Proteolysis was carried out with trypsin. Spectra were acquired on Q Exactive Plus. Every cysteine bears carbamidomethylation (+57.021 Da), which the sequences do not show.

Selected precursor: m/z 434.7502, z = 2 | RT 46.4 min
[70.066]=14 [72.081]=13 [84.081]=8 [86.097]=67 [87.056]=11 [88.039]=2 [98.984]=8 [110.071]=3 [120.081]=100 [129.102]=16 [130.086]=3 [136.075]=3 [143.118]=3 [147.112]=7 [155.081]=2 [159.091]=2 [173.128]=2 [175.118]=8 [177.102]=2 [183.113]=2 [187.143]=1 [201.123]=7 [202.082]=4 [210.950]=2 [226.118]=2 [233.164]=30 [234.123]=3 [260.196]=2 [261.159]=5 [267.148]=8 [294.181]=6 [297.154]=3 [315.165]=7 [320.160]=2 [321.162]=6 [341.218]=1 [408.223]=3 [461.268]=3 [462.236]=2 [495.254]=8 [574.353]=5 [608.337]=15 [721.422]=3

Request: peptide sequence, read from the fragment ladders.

A precursor at m/z 434.7502 with charge 2+ means a neutral mass of 867.486 Da.

In the y series, reading runs from the C-terminus and begins at water plus a proton (19.018):
y1 147.112: +128.094 = K
y2 294.181: +147.069 = F
y3 408.223: +114.042 = N
y4 495.254: +87.031 = S
y5 608.337: +113.083 = L/I
y6 721.422: +113.085 = L/I
The whole peptide (MH+) lies 147.07 above the last y ion, matching F

Matched peptide: FILSNFK. Calculated mass: 867.485 Da. These steps cannot tell L from I.

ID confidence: very strong, 98%
Peaks accounted for: immonium K-NH3 (84.08) | immonium L/I (86.10) | immonium N (87.06) | immonium F (120.08) | y1-H2O (129.10) | y1-NH3 (130.09) | y1 (147.11) | internal-LS-CO (173.13) | internal-LS-H2O (183.11) | internal-LS (201.12) | internal-SN (202.08) | a2 (233.16) | b2 (261.16) | y2 (294.18) | internal-LSN-H2O (297.15) | internal-LSN (315.17) | y3 (408.22) | internal-LSNF (462.24) | y4 (495.25) | y5 (608.34) | y6 (721.42)